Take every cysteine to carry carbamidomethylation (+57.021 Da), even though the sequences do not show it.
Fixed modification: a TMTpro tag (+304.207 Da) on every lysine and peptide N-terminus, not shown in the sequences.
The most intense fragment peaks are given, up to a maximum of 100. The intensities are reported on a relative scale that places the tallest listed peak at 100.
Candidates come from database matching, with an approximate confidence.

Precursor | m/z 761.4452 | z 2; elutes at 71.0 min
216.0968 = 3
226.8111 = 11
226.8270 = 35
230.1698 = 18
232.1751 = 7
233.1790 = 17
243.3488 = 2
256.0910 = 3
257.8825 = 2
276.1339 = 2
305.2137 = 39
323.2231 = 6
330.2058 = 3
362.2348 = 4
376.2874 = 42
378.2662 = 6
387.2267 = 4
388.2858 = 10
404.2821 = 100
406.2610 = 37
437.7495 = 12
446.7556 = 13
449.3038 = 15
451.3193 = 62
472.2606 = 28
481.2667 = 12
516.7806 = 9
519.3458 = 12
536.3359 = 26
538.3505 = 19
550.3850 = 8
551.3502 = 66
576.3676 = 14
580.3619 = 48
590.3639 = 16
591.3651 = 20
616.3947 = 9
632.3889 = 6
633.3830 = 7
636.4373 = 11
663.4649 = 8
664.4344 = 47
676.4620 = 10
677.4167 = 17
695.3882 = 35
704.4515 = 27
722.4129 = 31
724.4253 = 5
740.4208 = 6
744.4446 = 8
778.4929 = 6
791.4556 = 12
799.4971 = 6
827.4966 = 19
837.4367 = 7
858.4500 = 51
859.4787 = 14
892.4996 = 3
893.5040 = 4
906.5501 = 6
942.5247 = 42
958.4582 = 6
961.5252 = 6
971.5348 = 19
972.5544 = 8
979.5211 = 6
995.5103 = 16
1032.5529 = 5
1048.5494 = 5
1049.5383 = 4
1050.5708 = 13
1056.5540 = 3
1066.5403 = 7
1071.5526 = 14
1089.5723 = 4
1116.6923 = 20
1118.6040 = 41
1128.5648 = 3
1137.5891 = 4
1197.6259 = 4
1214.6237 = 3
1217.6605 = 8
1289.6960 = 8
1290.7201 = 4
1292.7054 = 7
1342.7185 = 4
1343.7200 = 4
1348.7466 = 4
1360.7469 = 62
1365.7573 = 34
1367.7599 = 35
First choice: VFIYDEK (0.99)
Modifications: only the fixed ones | Calculated mass: 1520.8736 Da | Error: +1.5 ppm | Intensity explained: 42% | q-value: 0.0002 | Protein match: Predicted permease YjgP/YjgQ family (Bd2471, Q6MKD0) | Protein positions: 179-185 | Organism: Bdellovibrio bacteriovorus | Order not shown by the fragments: none
Fragment annotation: y1 at 451.3193, y2 at 580.3619, y3 at 695.3882, y4 at 858.4500, y5 at 971.5348, y6 at 1118.6040, b1 at 404.2821, b2 at 551.3502, b3 at 664.4344, b4 at 827.4966, b5 at 942.5247, a1 at 376.2874, a3 at 636.4373, a4 at 799.4971, cleaved tag at 305.2137
Further peaks fit a co-eluting peptide: TPIQDLVK, 2+, precursor 761.48. Ions: y2 at 550.3850, b3 at 616.3947, y4 at 778.4929, b5 at 859.4787, y5 at 906.5501, y7 at 1116.6923

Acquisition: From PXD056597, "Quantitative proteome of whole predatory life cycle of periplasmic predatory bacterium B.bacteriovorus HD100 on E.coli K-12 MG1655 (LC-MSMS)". Organism: Bdellovibrio bacteriovorus HD100. Experimental condition: strain: HD100 and K-12 MG1655; material: cell pellet; genotype: wild type; medium: Ca/HEPES buffer. Digestion enzyme: trypsin. Spectra from Orbitrap Fusion Lumos.